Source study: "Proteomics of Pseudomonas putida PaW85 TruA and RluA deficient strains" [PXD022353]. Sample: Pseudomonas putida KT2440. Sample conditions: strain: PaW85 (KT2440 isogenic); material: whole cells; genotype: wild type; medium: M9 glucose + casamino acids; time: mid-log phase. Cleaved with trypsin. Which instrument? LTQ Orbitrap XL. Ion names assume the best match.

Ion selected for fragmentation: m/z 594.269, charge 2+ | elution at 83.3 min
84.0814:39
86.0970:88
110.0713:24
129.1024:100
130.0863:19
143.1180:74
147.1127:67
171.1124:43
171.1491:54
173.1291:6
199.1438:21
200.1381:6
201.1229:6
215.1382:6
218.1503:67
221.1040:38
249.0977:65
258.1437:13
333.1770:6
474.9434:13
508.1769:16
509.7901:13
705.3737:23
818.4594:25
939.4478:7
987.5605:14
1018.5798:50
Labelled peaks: 129.1024 y1-H2O | 86.0970 immonium L/I | 218.1503 y2 | 147.1127 y1 | 249.0977 b2 | 84.0814 immonium K-NH3 | 221.1040 a2 | 110.0713 immonium H | 130.0863 y1-NH3 | 508.1769 b5 | 258.1437 y5-H2O++ | 939.4478 y9 | 333.1770 y3 | 201.1229 y2-NH3 | 200.1381 y2-H2O
Plausible peptides:
  (pyro)-QHGSDFSIDAK (confident)
Mods: cyclisation to pyroglutamate on the N-terminus
Formula: C51H74N14O19
Theoretical neutral mass: 1186.5255 Da
Share of listed intensity explained: 62%
Backbone bonds with an ion: 5 of 10
Protein match: Dipeptidase (PP_0203, Q88RC9)
Location: 339-349
Measured neutral mass: 1186.523 Da
Stretches of unproven order: Q1-H2, G3-D5, F6-I8